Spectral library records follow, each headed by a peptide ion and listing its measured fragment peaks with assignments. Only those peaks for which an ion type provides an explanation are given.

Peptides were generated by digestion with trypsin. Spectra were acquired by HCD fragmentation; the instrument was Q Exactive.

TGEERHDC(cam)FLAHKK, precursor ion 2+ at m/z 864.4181
101.108	16	immonium K
110.071	999	immonium H
129.102	445	y1-H2O
130.086	20	y1-NH3
147.112	71	y1
159.075	46	b2
181.108	89	int(AH-CO)
209.103	151	int(AH)
257.197	64	y2-H2O
258.179	21	y2-NH3
266.161	362	int(HK)
275.207	163	y2
288.117	18	b3
337.197	43	int(AHK)
412.265	111	y3
413.177	24	b7^2+
421.186	18	int(C(cam)FL)
483.302	62	y4
493.193	134	b8^2+
566.724	166	b9^2+
573.262	97	b5
623.266	65	b10^2+
658.786	82	b11^2+
720.864	25	y11^2+
727.318	28	b12^2+
791.362	187	b13^2+
825.345	273	b7
855.408	19	parent-H2O^2+
855.897	57	parent-NH3^2+
903.486	27	y7
985.367	17	b8
1132.437	46	b9
1155.572	16	y9
1217.540	163	a10
1245.534	145	b10
1288.571	208	a11
1316.563	394	b11
1453.612	79	b12
Match probability: 0.99

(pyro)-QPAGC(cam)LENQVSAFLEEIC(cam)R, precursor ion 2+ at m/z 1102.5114
101.072	90	immonium Q
120.081	143	immonium F
133.043	371	immonium C(cam)
175.119	354	y1
181.097	110	a2
209.093	128	b2
226.119	75	int(PAG)
252.135	335	a3
280.130	174	b3
289.097	254	int(AGC(cam))
309.156	251	a4
318.122	213	y2-NH3
335.150	518	y2
337.151	550	b4
403.164	125	int(C(cam)LE)
448.235	420	y3
469.187	224	a5
480.157	79	b5-NH3
497.182	999	b5
577.277	587	y4
582.274	78	a6
610.269	208	b6
706.319	425	y5
739.307	141	b7
819.405	447	y6
966.476	459	y7
981.417	171	b9
1037.510	267	y8
1124.544	829	y9
1223.611	318	y10
1351.659	89	y11
1465.716	165	y12
Match probability: 0.99